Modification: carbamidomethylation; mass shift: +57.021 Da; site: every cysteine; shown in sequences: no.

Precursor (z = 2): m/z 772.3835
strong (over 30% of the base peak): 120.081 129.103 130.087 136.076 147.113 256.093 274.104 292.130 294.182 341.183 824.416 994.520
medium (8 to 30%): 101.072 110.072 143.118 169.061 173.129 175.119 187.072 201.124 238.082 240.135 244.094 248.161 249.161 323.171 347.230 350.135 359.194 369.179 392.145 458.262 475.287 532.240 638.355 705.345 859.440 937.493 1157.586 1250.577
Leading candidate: EGSLYGIGEYQVTK
Conf.: 99%
Modified residues: none | Calculated mass: 1542.7566 Da | Error: -2.7 ppm | Intensity explained: 70% | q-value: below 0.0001 | From protein: Succinate-semialdehyde dehydrogenase (NCU00936, V5IQD0) | Observed mass: 1542.752 Da | Order not fixed by the main ion series: E1-G2, G8-E9
Fragment annotation: y1 (147.113), y2 (248.161), y3 (347.230), y4 (475.287), y5 (638.355), y7 (824.416), y8 (937.493), y9 (994.520), y10 (1157.586), b2 (187.072), b3 (274.104), y1-H2O (129.103), y1-NH3 (130.087), y4-NH3 (458.262), b2-H2O (169.061), b3-H2O (256.093), b4-H2O (369.179), b5-H2O (532.240), internal SL-CO (173.129), internal SL (201.124), internal YQ (292.130), internal GEY (350.135), Imm-Q (101.072), Imm-Y (136.076)

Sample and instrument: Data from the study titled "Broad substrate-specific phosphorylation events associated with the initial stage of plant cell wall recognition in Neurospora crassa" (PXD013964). Organism of origin: Neurospora crassa. Conditions of this sample: strain: FGSC 2489; genotype: wild type; medium: Vogel's salts, pre-grown on 2% sucrose; treatment: D-galacturonic acid + L-rhamnose; dose: 1 mM each; time: 2 minute. enzyme=trypsin. The instrument was Q Exactive.